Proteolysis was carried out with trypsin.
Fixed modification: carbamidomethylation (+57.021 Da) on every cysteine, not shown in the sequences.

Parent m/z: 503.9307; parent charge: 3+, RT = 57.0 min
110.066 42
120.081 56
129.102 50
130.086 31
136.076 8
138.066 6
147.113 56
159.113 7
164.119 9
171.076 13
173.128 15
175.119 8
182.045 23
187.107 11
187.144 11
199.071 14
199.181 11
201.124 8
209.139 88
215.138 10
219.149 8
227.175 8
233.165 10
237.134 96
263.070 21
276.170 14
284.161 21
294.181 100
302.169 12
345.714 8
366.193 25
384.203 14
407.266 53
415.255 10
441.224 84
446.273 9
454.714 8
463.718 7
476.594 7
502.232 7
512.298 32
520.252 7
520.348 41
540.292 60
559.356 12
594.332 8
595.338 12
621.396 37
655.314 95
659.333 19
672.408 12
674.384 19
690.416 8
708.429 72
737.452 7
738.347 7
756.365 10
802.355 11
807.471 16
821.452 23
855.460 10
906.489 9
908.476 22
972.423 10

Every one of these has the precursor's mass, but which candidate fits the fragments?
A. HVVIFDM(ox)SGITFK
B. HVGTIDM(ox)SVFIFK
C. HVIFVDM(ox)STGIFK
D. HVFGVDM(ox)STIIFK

Pick D, HVFGVDM(ox)STIIFK. Matched ions (b and y): 3 for A, 4 for B, 4 for C and 13 for D.

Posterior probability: 0.99
Fragment annotation: 110.066 [b2-H2O 2+] | 120.081 [immonium F] | 129.102 [y1-H2O] | 130.086 [y1-NH3] | 147.113 [y1] | 187.144 [int(TI-CO)] | 199.181 [int(II-CO)] | 209.139 [a2] | 215.138 [int(TI)] | 227.175 [int(II)] | 237.134 [b2] | 263.070 [int(DM(ox))] | 276.170 [y2-H2O] | 284.161 [int(STI-H2O)] | 294.181 [y2] | 302.169 [int(STI)] | 345.714 [y6-H2O 2+] | 366.193 [b3-H2O] | 384.203 [b3] | 407.266 [y3] | 415.255 [int(STII)] | 441.224 [b4] | 512.298 [a5] | 520.348 [y4] | 540.292 [b5] | 621.396 [y5] | 655.314 [b6] | 690.416 [y6-H2O] | 708.429 [y6] | 802.355 [b7] | 855.460 [y7] | 906.489 [y8-CH4SO] | 972.423 [b9-H2O]
Further peaks fit a co-eluting peptide: VSFDLSLAR (2+), giving 175.119 [y1] | 187.107 [b2] | 446.273 [y4] | 559.356 [y5] | 674.384 [y6] | 821.452 [y7] | 908.476 [y8]